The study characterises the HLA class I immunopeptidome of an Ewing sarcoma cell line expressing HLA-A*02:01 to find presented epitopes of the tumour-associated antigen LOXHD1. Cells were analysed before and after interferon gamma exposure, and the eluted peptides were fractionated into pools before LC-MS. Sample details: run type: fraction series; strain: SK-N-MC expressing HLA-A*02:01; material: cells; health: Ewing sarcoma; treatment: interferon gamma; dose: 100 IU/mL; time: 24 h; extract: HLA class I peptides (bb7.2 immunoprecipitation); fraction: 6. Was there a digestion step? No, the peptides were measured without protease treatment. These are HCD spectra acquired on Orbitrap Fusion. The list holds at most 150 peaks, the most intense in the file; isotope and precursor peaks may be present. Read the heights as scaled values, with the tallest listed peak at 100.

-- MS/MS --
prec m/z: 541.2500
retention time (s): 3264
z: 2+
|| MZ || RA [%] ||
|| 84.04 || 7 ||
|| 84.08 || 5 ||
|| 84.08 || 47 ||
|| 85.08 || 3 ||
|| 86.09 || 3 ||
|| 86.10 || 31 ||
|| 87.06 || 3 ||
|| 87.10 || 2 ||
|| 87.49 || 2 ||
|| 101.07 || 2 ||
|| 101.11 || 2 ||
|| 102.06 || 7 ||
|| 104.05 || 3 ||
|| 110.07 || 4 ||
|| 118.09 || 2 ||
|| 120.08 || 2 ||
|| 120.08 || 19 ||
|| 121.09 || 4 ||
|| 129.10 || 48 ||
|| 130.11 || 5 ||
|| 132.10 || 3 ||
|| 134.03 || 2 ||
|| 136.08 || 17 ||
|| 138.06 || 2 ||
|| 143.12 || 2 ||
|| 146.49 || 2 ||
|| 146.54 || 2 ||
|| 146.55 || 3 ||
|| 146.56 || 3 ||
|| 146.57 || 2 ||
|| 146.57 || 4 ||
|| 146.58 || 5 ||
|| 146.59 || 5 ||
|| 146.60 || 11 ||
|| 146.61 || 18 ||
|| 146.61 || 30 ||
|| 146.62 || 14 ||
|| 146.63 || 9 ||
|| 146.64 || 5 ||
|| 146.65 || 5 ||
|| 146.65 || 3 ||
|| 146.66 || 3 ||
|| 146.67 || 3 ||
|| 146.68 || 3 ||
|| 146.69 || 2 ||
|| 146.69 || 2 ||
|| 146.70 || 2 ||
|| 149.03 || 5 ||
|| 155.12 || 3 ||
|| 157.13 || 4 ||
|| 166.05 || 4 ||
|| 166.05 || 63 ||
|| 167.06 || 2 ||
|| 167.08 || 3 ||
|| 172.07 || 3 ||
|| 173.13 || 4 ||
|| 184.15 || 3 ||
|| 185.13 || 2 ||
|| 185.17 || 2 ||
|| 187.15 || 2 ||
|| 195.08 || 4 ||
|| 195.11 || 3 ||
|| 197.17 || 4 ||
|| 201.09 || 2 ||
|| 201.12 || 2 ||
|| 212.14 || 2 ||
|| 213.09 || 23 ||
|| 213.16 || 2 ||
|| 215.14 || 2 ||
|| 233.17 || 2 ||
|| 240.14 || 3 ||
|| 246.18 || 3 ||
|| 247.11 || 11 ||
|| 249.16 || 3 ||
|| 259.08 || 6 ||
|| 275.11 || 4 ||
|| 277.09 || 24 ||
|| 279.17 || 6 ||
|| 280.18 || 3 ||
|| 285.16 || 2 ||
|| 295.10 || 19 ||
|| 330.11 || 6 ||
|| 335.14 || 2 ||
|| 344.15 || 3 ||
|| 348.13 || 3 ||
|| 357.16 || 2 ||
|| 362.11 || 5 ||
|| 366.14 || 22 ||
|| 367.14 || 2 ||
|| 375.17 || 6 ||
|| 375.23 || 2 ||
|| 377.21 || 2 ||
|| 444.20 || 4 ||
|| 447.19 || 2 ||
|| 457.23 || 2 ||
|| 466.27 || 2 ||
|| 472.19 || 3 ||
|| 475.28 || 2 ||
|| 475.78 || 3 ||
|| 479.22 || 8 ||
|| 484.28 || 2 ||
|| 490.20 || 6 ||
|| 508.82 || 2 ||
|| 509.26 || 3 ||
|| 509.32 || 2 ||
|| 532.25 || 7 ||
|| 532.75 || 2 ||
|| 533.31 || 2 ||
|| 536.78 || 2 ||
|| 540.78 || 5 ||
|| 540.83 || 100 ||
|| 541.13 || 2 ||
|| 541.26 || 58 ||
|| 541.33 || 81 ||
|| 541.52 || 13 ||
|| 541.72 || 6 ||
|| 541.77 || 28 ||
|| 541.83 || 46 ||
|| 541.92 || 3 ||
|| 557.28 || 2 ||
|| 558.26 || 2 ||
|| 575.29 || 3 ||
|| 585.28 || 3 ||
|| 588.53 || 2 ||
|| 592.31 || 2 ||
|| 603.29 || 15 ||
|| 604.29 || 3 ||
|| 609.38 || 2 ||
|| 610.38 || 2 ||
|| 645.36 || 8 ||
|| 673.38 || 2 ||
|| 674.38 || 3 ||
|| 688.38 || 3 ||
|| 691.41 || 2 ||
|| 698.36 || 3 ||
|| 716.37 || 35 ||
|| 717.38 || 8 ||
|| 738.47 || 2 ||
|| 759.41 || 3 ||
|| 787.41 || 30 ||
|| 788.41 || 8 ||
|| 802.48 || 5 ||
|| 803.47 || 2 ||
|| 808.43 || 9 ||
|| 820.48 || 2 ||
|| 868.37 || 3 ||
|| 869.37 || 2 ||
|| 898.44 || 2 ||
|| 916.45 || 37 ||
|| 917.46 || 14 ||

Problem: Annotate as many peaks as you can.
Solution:
84.04	Imm-E-H2O
84.08	Imm-K-NH3
85.08	Imm-K-NH3 M+1
86.10	Imm-L/I
87.10	Imm-L/I M+1
101.11	a1
102.06	Imm-E
104.05	Imm-M
166.05	y1
167.06	y1 M+1
277.09	y2-H2O
295.10	y2
344.15	int DDL
348.13	y3-H2O
357.16	b3-H2O
362.11	int MDD
366.14	y3
367.14	y3 M+1
375.17	b3
457.23	int DDLL
472.19	b4-H2O
479.22	y4
490.20	b4
509.26	precursor-CH4SO^2
532.25	precursor-H2O^2
532.75	precursor-H2O^2 M+1
541.26	precursor^2
575.29	a5
585.28	b5-H2O
592.31	y5
603.29	b5
604.29	b5 M+1
688.38	a6
698.36	b6-H2O
716.37	b6
717.38	b6 M+1
759.41	a7
787.41	b7
788.41	b7 M+1
898.44	b8-H2O
916.45	b8
917.46	b8 M+1

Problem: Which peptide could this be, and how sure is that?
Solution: {"KMDDLLAEM[Oxidation]": "99%"}

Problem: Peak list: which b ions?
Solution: b3, b4, b5, b6, b7 and b8.